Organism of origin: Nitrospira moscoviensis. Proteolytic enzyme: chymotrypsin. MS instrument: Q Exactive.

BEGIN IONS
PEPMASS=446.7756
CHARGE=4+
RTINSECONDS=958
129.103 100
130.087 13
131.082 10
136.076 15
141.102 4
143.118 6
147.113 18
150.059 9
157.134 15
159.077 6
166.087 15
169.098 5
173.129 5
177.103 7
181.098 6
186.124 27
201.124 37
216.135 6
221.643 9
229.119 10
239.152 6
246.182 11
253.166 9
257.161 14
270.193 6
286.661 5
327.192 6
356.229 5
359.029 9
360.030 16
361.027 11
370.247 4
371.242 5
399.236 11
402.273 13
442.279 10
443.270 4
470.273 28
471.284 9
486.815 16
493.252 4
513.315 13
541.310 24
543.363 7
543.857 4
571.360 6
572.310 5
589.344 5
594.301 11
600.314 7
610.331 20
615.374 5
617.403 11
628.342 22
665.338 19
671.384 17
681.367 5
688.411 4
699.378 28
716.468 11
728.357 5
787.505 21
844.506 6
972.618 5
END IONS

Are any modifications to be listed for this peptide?
No, nothing to report.

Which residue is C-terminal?
K = lysine.

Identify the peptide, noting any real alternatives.
- LREAASAIGKAVSKGVVK, 0.99

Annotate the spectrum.
- 129.103: y1-18
- 130.087: y1-17
- 147.113: y1
- 173.129: y3^2
- 246.182: y2
- 253.166: b2-17
- 257.161: internal GKA
- 270.193: b2
- 356.229: internal GKAV
- 370.247: internal AIGK
- 371.242: a3
- 399.236: b3
- 402.273: y4
- 442.279: a4
- 470.273: b4
- 486.815: y10^2
- 513.315: a5
- 541.310: b5
- 610.331: b6-18
- 617.403: y6
- 628.342: b6
- 671.384: a7
- 681.367: b7-18
- 699.378: b7
- 716.468: y7
- 787.505: y8
- 972.618: y10

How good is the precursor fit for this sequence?
Against the calculated m/z of 446.7743, the error is +3.0 ppm.